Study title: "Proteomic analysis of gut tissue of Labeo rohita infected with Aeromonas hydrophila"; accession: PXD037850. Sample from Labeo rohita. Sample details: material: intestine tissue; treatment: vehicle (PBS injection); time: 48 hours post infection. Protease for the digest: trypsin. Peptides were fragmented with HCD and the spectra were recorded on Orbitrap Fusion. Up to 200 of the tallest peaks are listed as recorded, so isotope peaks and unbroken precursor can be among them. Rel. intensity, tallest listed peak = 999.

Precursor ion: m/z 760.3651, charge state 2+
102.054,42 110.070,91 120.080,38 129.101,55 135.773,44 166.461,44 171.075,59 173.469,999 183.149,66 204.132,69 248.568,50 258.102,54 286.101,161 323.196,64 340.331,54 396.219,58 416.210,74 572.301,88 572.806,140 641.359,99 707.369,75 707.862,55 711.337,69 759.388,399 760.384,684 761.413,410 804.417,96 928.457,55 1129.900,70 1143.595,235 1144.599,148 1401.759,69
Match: DC(cam)TPIEYPKPDGK (fairly high)
Modifications: carbamidomethylation on C2
Molecular formula: C66H102N16O23S
Error: +8.7 ppm
Bond coverage: 5 of 12
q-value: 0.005
Protein match: Electron transfer flavoprotein-ubiquinone oxidoreductase (ROHU_029510, A0A498LWE7)
Observed mass: 1518.716 Da
Order not shown by the fragments: D1-T3, P4-E6, P8-K9, P10-D11, G12-K13
Interpreted peaks: 204.132 y2, 416.210 y4, 641.359 y6, 804.417 y7, 1143.595 y10, 572.301 y10 2+, 129.101 y1-H2O, 102.054 Imm-E, 1144.599 y10 M+1